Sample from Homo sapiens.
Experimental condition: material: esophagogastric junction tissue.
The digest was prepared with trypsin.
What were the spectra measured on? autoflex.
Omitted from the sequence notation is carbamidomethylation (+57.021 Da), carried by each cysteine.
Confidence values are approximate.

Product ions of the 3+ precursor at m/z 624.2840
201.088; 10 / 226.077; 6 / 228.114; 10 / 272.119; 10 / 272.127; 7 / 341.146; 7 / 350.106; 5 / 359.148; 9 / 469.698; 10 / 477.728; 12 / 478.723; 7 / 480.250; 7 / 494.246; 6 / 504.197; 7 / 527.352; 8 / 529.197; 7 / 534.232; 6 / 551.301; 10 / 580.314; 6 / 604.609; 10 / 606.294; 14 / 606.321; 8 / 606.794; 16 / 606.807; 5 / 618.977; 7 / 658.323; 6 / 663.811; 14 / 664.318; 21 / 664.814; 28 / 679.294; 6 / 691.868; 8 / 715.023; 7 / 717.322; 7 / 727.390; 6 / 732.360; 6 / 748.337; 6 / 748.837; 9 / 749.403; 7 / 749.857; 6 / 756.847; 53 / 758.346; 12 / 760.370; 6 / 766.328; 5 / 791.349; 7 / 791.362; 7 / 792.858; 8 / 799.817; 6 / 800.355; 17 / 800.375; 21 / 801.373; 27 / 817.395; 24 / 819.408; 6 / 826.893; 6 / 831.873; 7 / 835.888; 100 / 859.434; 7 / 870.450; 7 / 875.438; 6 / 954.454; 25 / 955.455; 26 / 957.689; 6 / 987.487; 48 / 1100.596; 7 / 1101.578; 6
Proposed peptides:
- AEASWDSAVHGCPQLSR [99%]
Calculated monoisotopic mass: 1869.8428 Da | Cleavages seen: 8 of 16 | From protein: Kinesin-like protein KIF13B (KIF13B, Q9NQT8) | Precursor neutral mass: 1869.830 Da | Residues the ladder does not order: A1-E2, S7-V9, C12-R17
Identified fragments: 201.088 b2; 272.127 b3; 341.146 b4-H2O; 477.728 y8^2+; 606.294 y11^2+; 606.794 y11^2+ 13C; 663.811 y12^2+; 664.318 y12^2+ 13C; 664.814 y12^2+ 13C2; 748.337 y13-NH3^2+; 748.837 y13-NH3^2+ 13C; 756.847 y13^2+; 760.370 y6; 791.362 y14-H2O^2+; 800.375 y14^2+; 817.395 y7; 826.893 y15-H2O^2+; 835.888 y15^2+; 954.454 y8; 955.455 y8 13C